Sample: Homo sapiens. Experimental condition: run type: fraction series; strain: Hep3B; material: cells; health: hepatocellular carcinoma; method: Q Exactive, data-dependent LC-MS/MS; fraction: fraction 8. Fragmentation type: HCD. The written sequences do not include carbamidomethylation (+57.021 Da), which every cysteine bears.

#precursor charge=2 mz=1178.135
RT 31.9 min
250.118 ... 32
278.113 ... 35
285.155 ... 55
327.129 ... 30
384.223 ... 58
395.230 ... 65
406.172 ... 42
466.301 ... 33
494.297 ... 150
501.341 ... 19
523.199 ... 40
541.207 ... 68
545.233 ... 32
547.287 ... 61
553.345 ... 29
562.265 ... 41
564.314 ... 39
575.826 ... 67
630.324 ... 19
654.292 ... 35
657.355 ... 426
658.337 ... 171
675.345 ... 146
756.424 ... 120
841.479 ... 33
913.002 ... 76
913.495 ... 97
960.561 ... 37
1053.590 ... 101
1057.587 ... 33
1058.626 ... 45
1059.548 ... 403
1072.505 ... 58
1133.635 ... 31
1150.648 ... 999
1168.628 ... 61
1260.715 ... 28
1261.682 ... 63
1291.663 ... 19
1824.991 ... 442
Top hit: PTGFKVGINYQPPTVVPGGDLAK - possible, 60%; anything else - possible, 40%
Peaks accounted for:
250.118 ... 32 "internal-NY-CO"
278.113 ... 35 "internal-NY"
285.155 ... 55 "internal-GIN"
327.129 ... 30 "internal-PGGD"
384.223 ... 58 "internal-VGIN"
395.230 ... 65 "internal-PPTV"
406.172 ... 42 "internal-NYQ"
466.301 ... 33 "unassigned"
494.297 ... 150 "internal-PPTVV"
501.341 ... 19 "unassigned"
523.199 ... 40 "unassigned"
541.207 ... 68 "unassigned"
545.233 ... 32 "unassigned"
547.287 ... 61 "unassigned"
553.345 ... 29 "unassigned"
562.265 ... 41 "unassigned"
564.314 ... 39 "unassigned"
575.826 ... 67 "y12++"
630.324 ... 19 "unassigned"
654.292 ... 35 "unassigned"
657.355 ... 426 "y7+"
658.337 ... 171 "unassigned"
675.345 ... 146 "unassigned"
756.424 ... 120 "y8+"
841.479 ... 33 "unassigned"
913.002 ... 76 "y18++"
913.495 ... 97 "unassigned"
960.561 ... 37 "unassigned"
1053.590 ... 101 "y11+"
1057.587 ... 33 "unassigned"
1058.626 ... 45 "unassigned"
1059.548 ... 403 "b10-H2O+"
1072.505 ... 58 "unassigned"
1133.635 ... 31 "y12-NH3+"
1150.648 ... 999 "y12+"
1168.628 ... 61 "unassigned"
1260.715 ... 28 "unassigned"
1261.682 ... 63 "y13-NH3+"
1291.663 ... 19 "unassigned"
1824.991 ... 442 "y18+"